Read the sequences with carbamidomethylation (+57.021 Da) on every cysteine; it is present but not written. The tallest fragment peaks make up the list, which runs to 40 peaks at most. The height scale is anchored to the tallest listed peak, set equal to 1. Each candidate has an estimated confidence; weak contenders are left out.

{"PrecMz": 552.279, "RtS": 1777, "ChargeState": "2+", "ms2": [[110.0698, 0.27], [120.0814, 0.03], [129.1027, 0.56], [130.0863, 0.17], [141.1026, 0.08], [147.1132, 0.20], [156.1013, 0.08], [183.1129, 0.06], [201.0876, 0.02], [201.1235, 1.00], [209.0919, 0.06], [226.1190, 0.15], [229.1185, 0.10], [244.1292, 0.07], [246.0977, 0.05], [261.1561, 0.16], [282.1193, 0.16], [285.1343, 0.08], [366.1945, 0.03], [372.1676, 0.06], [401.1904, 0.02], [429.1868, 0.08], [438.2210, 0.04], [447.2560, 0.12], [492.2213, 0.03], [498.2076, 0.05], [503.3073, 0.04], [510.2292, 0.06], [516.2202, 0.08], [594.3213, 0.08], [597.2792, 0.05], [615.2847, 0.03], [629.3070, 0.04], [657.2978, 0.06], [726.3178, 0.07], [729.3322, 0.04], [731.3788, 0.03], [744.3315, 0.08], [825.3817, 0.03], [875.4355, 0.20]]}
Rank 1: DIGSHFSVNK
How sure: 0.99
Alternatives: nothing close
Monoisotopic mass: 1102.5407 Da
Share of listed intensity explained: 82%
Backbone bonds with an ion: 7 of 9
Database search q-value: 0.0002
Source protein: Tyrosine--tRNA ligase (tyrS, S6A1P5)
Residues: 137-146
Residues whose order the peaks leave open: D1-I2, G3-S4
Peak assignments:
y_1 147.11
y_2 261.16
y_4 447.26
y_5 594.32
y_6 731.38
y_6(2+) 366.19
y_8 875.44
y_8(2+) 438.22
b_2 229.12
b_5 510.23
b_6 657.30
b_7 744.33
y_1-H2O 129.10
y_1-NH3 130.09
y_2-NH3 244.13
b_5-H2O 492.22
b_7-H2O 726.32
b_8-H2O 825.38
a_2 201.12
a_6 629.31
int. GSH 282.12
int. HF 285.13
int. SHF 372.17
int. GSHF 429.19
Imm-H 110.07
Imm-F 120.08

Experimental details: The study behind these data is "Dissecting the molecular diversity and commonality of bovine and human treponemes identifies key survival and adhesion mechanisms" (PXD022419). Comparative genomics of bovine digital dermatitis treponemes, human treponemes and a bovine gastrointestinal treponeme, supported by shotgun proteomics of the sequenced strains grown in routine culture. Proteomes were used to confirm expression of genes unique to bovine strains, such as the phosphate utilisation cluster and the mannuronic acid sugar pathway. The protease here was trypsin. Spectra from Q Exactive.